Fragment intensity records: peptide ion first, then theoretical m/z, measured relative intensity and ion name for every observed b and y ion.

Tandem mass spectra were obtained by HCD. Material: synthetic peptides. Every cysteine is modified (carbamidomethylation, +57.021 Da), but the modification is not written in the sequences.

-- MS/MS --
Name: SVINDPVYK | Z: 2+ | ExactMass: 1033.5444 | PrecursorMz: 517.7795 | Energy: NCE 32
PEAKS
[147.11,8] [y1]
[187.11,56] [b2]
[300.19,4] [b3]
[310.18,22] [y2]
[409.24,2] [y3]
[424.73,7] [y7(2+)]
[506.30,73] [y4]
[529.26,1] [b5]
[621.32,18] [y5]
[725.38,1] [b7]
[735.37,61] [y6]
[848.45,100] [y7]

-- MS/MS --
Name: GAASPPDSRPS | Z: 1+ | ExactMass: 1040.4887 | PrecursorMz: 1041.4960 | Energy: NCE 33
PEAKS
[129.07,1] [b2]
[200.10,1] [b3]
[203.10,5] [y2]
[287.14,2] [b4]
[359.20,5] [y3]
[384.19,2] [b5]
[446.24,100] [y4]
[481.24,1] [b6]
[561.26,1] [y5]
[596.27,1] [b7]
[658.32,1] [y6]
[683.30,2] [b8]
[755.37,12] [y7]
[839.40,15] [b9]
[842.40,3] [y8]
[913.44,1] [y9]
[936.45,2] [b10]

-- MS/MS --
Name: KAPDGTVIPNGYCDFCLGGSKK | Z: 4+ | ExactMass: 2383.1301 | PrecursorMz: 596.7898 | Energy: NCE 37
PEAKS
[147.11,11] [y1]
[197.13,2] [y6(3+)]
[200.14,3] [b2]
[238.65,2] [y5(2+)]
[275.21,10] [y2]
[285.65,1] [b6(2+)]
[295.19,1] [y6(2+)]
[335.18,1] [b7(2+)]
[362.24,7] [y3]
[375.20,4] [y7(2+)]
[412.22,4] [b4]
[419.26,14] [y4]
[440.25,2] [b9(2+)]
[448.74,4] [y8(2+)]
[469.24,7] [b5]
[476.28,67] [y5]
[506.25,1] [y9(2+)]
[534.91,4] [y14(3+)]
[570.29,37] [b6]
[586.27,8] [y10(2+)]
[589.37,37] [y6]
[607.31,1] [b12(2+)]
[667.80,5] [y11(2+)]
[669.36,100] [b7]
[696.31,10] [y12(2+)]
[749.40,29] [y7]
[753.33,14] [y13(2+)]
[782.44,14] [b8]
[801.86,42] [y14(2+)]
[858.40,2] [y15(2+)]
[896.47,22] [y8]
[1011.49,16] [y9]
[1171.52,23] [y10]
[1334.59,4] [y11]
[1391.61,13] [y12]
[1505.65,6] [y13]

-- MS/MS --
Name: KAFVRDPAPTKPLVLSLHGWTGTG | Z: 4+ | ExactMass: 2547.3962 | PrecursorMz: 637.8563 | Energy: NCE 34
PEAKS
[177.09,100] [y2]
[200.14,13] [b2]
[234.11,12] [y3]
[301.69,1] [b5(2+)]
[335.16,7] [y4]
[347.21,4] [b3]
[359.21,42] [b6(2+)]
[407.73,4] [b7(2+)]
[436.92,7] [b12(3+)]
[443.25,33] [b8(2+)]
[446.28,4] [b4]
[474.61,10] [b13(3+)]
[489.28,2] [y14(3+)]
[491.78,17] [b9(2+)]
[507.64,9] [b14(3+)]
[521.24,3] [y5]
[542.30,24] [b10(2+)]
[545.33,3] [b15(3+)]
[555.31,3] [y16(3+)]
[574.34,2] [b16(3+)]
[602.38,7] [b5]
[606.35,69] [b11(2+)]
[611.34,2] [y18(3+)]
[654.87,9] [b12(2+)]
[657.72,13] [b18(3+)]
[669.36,4] [y13(2+)]
[676.73,38] [b19(3+)]
[711.42,9] [b13(2+)]
[715.32,7] [y7]
[717.40,72] [b6]
[733.41,3] [y14(2+)]
[738.76,5] [b20(3+)]
[760.95,9] [b14(2+)]
[772.44,8] [b21(3+)]
[791.45,12] [b22(3+)]
[817.49,14] [b15(2+)]
[861.01,7] [b16(2+)]
[885.49,44] [b8]
[915.43,7] [y9]
[917.55,11] [b17(2+)]
[986.08,3] [b18(2+)]
[1014.59,5] [b19(2+)]
[1028.52,8] [y10]
[1083.59,20] [b10]
[1101.61,3] [y21(2+)]
[1127.58,4] [y11]
[1211.69,13] [b11]

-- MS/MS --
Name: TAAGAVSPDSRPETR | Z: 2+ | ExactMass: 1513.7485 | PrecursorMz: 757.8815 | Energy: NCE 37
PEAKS
[173.09,46] [b2]
[175.12,29] [y1]
[244.13,14] [b3]
[276.17,100] [y2]
[301.15,23] [b4]
[372.19,31] [b5]
[471.26,11] [b6]
[479.24,12] [y8(2+)]
[502.26,48] [y4]
[522.76,12] [y9(2+)]
[558.29,4] [b7]
[572.29,10] [y10(2+)]
[636.32,13] [y12(2+)]
[671.84,24] [y13(2+)]
[707.36,11] [y14(2+)]
[745.40,47] [y6]
[770.37,6] [b9]
[957.47,12] [y8]
[1013.50,13] [b11]
[1044.51,15] [y9]
[1110.55,5] [b12]
[1143.58,4] [y10]
[1239.60,35] [b13]
[1271.63,5] [y12]

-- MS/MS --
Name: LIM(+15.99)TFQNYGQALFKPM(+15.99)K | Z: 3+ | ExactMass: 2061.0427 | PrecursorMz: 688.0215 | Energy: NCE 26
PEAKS
[147.11,6] [y1]
[227.18,30] [b2]
[374.21,21] [b3]
[390.23,1] [y6(2+)]
[391.20,16] [y3]
[425.75,4] [y7(2+)]
[475.26,4] [b4]
[489.78,1] [y8(2+)]
[518.29,5] [y9(2+)]
[519.30,7] [y4]
[599.82,4] [y10(2+)]
[622.33,4] [b5]
[656.84,11] [y11(2+)]
[666.36,11] [y5]
[720.87,20] [y12(2+)]
[750.39,3] [b6]
[779.45,10] [y6]
[794.40,21] [y13(2+)]
[836.43,10] [b14(2+)]
[844.93,54] [y14(2+)]
[850.49,9] [y7]
[864.43,5] [b7]
[918.44,100] [y15(2+)]
[974.99,5] [y16(2+)]
[978.54,4] [y8]
[1035.57,8] [y9]
[1198.63,2] [y10]
[1312.67,1] [y11]

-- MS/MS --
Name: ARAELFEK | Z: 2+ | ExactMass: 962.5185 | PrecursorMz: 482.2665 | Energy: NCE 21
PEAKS
[147.11,51] [y1]
[276.16,20] [y2]
[423.22,5] [y3]
[428.23,17] [b4]
[536.31,13] [y4]
[541.31,19] [b5]
[688.38,51] [b6]
[736.39,5] [y6]
[817.42,100] [b7]

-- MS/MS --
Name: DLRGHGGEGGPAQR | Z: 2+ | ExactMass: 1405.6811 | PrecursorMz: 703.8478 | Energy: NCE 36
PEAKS
[175.12,18] [y1]
[385.22,5] [b3]
[483.23,5] [y10(2+)]
[585.31,14] [y6]
[646.33,100] [y13(2+)]
[828.40,15] [y9]
[936.43,6] [b10]
[965.45,5] [y10]
[1022.48,17] [y11]

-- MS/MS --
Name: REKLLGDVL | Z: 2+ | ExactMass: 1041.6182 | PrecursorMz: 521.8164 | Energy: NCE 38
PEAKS
[132.10,16] [y1]
[231.17,9] [y2]
[320.71,6] [b5(2+)]
[349.22,3] [b6(2+)]
[406.73,70] [b7(2+)]
[414.25,10] [b3]
[456.27,8] [b8(2+)]
[527.33,17] [b4]
[640.41,9] [b5]
[697.44,15] [b6]
[812.46,100] [b7]
[911.53,6] [b8]

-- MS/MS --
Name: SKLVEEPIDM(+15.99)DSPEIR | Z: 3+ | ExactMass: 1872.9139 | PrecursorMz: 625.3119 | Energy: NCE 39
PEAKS
[175.12,34] [y1]
[216.13,30] [b2]
[257.65,13] [y4(2+)]
[288.20,67] [y2]
[301.17,1] [y5(2+)]
[329.22,18] [b3]
[343.69,1] [b6(2+)]
[392.22,1] [b7(2+)]
[417.25,11] [y3]
[428.29,19] [b4]
[514.30,83] [y4]
[557.33,12] [b5]
[594.78,5] [y10(2+)]
[601.33,100] [y5]
[686.37,34] [b6]
[716.36,48] [y6]
[783.42,8] [b7]
[863.39,8] [y7]
[978.42,17] [y8]
[1011.54,5] [b9]
[1091.50,2] [y9]
[1188.56,2] [y10]

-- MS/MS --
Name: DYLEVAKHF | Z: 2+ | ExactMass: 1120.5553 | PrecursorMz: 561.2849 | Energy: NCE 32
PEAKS
[166.09,13] [y1]
[279.10,100] [b2]
[301.18,1] [y5(2+)]
[303.15,85] [y2]
[365.70,4] [y6(2+)]
[392.18,23] [b3]
[422.24,29] [y7(2+)]
[431.24,15] [y3]
[478.75,2] [b8(2+)]
[502.28,31] [y4]
[503.77,10] [y8(2+)]
[521.22,13] [b4]
[601.35,48] [y5]
[620.29,3] [b5]
[691.33,2] [b6]
[730.39,64] [y6]
[843.47,47] [y7]

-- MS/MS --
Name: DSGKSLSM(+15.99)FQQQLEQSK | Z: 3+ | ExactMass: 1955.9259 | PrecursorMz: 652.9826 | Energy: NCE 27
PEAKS
[147.11,17] [y1]
[203.07,23] [b2]
[234.14,47] [y2]
[338.17,2] [b7(2+)]
[362.20,36] [y3]
[366.70,4] [y6(2+)]
[388.18,10] [b4]
[411.69,18] [b8(2+)]
[430.73,7] [y7(2+)]
[475.21,10] [b5]
[485.22,12] [b9(2+)]
[491.25,64] [y4]
[494.76,5] [y8(2+)]
[549.25,19] [b10(2+)]
[568.29,11] [y9(2+)]
[588.30,37] [b6]
[604.33,79] [y5]
[613.28,21] [b11(2+)]
[641.81,3] [y10(2+)]
[675.33,23] [b7]
[677.31,20] [b12(2+)]
[685.32,2] [y11(2+)]
[732.39,61] [y6]
[733.85,11] [b13(2+)]
[785.38,3] [y13(2+)]
[798.37,3] [b14(2+)]
[822.37,76] [b8]
[860.45,100] [y7]
[877.94,14] [y15(2+)]
[969.43,21] [b9]
[988.51,28] [y8]
[1097.49,17] [b10]
[1135.57,17] [y9]
[1225.55,5] [b11]
[1353.61,3] [b12]

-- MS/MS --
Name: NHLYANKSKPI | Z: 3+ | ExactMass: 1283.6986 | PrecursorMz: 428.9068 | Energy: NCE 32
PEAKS
[132.10,3] [y1]
[229.15,100] [y2]
[252.11,72] [b2]
[286.69,4] [y5(2+)]
[343.71,5] [y6(2+)]
[357.25,9] [y3]
[365.19,55] [b3]
[444.28,18] [y4]
[460.76,7] [y8(2+)]
[517.31,5] [y9(2+)]
[528.26,27] [b4]
[528.78,6] [b9(2+)]
[572.38,15] [y5]
[599.29,14] [b5]
[686.42,4] [y6]
[713.34,5] [b6]
[757.46,7] [y7]
[920.52,2] [y8]
[928.46,2] [b8]